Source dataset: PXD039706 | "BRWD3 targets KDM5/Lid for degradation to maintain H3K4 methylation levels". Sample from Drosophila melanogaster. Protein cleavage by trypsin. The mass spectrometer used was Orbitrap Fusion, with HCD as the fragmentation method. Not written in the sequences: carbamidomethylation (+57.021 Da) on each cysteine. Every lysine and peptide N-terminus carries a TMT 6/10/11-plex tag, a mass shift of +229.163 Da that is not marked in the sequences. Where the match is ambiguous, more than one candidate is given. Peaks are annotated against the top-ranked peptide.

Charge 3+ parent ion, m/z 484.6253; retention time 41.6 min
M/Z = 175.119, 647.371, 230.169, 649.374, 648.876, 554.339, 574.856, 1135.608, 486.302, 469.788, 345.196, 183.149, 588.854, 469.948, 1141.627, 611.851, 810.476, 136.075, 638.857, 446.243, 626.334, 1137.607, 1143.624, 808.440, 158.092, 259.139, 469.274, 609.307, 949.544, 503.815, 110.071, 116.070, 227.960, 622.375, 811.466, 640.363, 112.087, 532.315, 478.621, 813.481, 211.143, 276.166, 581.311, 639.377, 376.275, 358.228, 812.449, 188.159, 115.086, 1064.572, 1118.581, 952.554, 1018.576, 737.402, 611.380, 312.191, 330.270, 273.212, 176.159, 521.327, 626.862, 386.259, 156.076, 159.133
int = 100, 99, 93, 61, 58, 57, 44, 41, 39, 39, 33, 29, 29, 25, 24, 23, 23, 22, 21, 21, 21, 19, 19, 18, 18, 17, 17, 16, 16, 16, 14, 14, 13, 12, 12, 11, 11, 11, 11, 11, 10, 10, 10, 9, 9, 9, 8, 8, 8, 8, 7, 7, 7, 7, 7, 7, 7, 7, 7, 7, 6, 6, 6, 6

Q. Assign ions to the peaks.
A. y1 175.119 | intact tag 230.169 | y7 2+ 554.339 | y4 486.302 | b1 345.196 | b6 2+ 588.854 | Y immonium 136.075 | b2 446.243 | y1-NH3 158.092 | y2-NH3 259.139 | y4-NH3 469.274 | b3 609.307 | b4-NH3 949.544 | y6 2+ 503.815 | internal TYK 622.375 | R-NH3 immonium 112.087 | b5 2+ 532.315 | p-H2O 3+ 478.621 | y2 276.166 | a3 581.311 | b7 2+ 639.377 | internal PIT 312.191

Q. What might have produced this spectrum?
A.
#1 DTYKPITR [0.99]